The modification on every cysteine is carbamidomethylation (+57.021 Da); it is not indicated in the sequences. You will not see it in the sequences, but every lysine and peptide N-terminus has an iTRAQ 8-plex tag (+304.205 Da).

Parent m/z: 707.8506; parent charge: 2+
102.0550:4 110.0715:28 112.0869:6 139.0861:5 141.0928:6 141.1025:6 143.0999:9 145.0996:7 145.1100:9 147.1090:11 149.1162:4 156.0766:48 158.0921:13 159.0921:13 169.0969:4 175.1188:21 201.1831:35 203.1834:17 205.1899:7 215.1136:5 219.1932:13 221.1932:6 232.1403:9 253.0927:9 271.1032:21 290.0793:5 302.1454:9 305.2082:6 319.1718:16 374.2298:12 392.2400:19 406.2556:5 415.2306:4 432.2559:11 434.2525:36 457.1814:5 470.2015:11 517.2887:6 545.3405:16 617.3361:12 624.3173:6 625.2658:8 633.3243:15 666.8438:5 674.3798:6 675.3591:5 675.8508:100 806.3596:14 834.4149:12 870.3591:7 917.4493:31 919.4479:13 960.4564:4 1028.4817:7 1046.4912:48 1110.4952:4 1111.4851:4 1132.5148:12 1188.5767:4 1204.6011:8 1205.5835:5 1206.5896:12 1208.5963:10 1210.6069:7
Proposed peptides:
1. EM(+15.99)CEIISGR (99%)
Monoisotopic mass: 1413.6899 Da | Precursor error: -2.3 ppm | Intensity explained: 41% | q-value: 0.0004 | Protein: Nitrate transport protein (MAE_14800, B0JUB4) | Protein's organism: Microcystis aeruginosa
Labelled peaks:
102.0550  Imm-E
112.0869  Imm-R-NH3
158.0921  y1-NH3
175.1188  y1
215.1136  y2-NH3
232.1403  y2
302.1454  y3-NH3
319.1718  y3
406.2556  a1
415.2306  y4-NH3
432.2559  y4
434.2525  b1
517.2887  b2-CH4SO
545.3405  y5
674.3798  y6
675.8508  p-CH4SO^2+
806.3596  b4-CH4SO
834.4149  y7
870.3591  b4
917.4493  y8-CH4SO
919.4479  b5-CH4SO

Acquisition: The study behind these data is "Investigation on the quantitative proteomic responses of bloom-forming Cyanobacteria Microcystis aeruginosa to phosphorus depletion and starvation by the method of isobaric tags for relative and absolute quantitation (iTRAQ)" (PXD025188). The biological material was derived from Microcystis aeruginosa. Cells ground in liquid nitrogen, TCA/acetone precipitation, SDT lysis, FASP trypsin digestion, 8-plex iTRAQ labelling, pooled, SCX fractionation into 15 fractions, C18 nanoLC-MS/MS (60 min) on Q Exactive, positive mode, top-10 HCD. Enzyme used for proteolysis: trypsin. The instrument in this experiment was Q Exactive HF; ions were fragmented by HCD.